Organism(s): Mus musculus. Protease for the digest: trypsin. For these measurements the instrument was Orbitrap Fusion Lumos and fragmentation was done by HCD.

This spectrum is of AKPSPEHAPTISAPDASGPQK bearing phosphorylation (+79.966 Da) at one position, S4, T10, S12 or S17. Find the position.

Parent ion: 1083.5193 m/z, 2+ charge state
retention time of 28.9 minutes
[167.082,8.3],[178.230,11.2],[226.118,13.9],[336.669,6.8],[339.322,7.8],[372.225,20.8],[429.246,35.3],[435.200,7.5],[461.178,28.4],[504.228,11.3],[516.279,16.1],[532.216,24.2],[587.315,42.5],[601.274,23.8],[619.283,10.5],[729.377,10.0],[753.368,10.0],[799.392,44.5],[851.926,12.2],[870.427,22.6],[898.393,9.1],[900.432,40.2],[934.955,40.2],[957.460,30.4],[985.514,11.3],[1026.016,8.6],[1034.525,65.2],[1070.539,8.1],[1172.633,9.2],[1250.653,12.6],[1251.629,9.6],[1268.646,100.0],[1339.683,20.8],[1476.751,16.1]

Supporting ion data: y13 at 1268.646, y14 at 1339.683 and y15 at 1476.751. Fit: S4, not T10. With the modification on S4 there is a fit to y10 at 957.460, y13 at 1268.646 and y14 at 1339.683; with it on S12 there is not. With the modification on S4 there is a fit to y6 at 587.315, y8 at 799.392 and y13 at 1268.646; with it on S17 there is not. Assigned site S4: AKPS(+79.97)PEHAPTISAPDASGPQK.

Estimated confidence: almost certain
Labelled peaks: 226.118 [internal-PQ]; 372.225 [y3]; 429.246 [y4]; 435.200 [internal-PEHA]; 516.279 [y5]; 587.315 [y6]; 729.377 [b7-H3PO4]; 799.392 [y8]; 851.926 [y17(2+)]; 870.427 [y9]; 898.393 [b8]; 934.955 [y19-H3PO4(2+)]; 957.460 [y10]; 1034.525 [prec-H3PO4(2+)]; 1070.539 [y11]; 1250.653 [y13-H2O]; 1251.629 [y13-NH3]; 1268.646 [y13]; 1339.683 [y14]; 1476.751 [y15]